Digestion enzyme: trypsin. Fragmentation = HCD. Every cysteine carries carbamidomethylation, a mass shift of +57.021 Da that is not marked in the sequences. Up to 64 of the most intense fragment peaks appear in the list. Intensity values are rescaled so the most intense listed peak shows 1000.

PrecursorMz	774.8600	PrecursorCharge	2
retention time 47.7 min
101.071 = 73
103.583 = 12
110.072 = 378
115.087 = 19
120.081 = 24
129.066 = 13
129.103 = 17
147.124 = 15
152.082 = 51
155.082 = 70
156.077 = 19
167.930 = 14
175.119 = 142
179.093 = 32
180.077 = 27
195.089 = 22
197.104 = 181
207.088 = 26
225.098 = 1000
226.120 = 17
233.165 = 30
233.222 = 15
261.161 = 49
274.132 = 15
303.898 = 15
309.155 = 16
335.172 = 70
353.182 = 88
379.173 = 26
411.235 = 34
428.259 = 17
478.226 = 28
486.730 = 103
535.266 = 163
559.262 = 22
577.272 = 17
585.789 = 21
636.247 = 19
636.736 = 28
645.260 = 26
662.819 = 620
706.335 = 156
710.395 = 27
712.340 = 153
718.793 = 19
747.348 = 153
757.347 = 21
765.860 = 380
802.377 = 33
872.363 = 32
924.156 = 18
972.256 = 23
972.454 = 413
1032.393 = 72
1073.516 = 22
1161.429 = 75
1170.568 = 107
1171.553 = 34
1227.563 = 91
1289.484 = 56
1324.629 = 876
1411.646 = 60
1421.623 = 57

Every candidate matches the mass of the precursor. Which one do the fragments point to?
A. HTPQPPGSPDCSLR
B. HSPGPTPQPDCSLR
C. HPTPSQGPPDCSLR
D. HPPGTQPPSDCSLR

B, which is HSPGPTPQPDCSLR.

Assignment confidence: highly likely, 90%
What each peak is: 225.098 -> b2; 1324.629 -> y12; 662.819 -> y12++; 972.454 -> y8; 765.860 -> precursor-H2O++; 110.072 -> immonium H; 197.104 -> a2; 535.266 -> y4; 706.335 -> y13++; 747.348 -> y6; 175.119 -> y1; 1170.568 -> y10; 486.730 -> y8++; 1227.563 -> y11; 353.182 -> int. PGPT; 101.071 -> immonium Q; 155.082 -> int. PG; 1411.646 -> y13; 802.377 -> b8; 478.226 -> y8-NH3++; 207.088 -> b2-H2O; 379.173 -> b4; 559.262 -> b6-H2O; 1073.516 -> y9; 585.789 -> y10++; 577.272 -> b6; 226.120 -> int. PQ